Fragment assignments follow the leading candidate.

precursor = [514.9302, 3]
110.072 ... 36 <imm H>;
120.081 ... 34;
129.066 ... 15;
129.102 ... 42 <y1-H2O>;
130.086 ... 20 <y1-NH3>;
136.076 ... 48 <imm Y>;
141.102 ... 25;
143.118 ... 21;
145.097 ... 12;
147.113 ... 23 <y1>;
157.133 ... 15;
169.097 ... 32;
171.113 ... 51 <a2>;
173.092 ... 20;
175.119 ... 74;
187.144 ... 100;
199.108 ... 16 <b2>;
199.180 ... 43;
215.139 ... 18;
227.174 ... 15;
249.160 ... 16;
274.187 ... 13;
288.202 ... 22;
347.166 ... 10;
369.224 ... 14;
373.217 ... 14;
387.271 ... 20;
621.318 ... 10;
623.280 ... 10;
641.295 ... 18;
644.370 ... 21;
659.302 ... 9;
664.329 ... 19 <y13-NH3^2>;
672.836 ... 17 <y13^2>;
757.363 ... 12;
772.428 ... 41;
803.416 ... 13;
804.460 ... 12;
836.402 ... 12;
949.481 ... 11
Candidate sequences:
1. TPPALGYGGHTC[+57.0215]IAK, 60%
Neutral mass: 1541.769 Da

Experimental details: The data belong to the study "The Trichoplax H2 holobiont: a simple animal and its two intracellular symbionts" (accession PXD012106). This sample is of Trichoplax sp. H2 origin. Conditions of this sample: material: whole animals. The proteins had been digested by trypsin. The mass spectrometer used was Q Exactive, with HCD as the fragmentation method.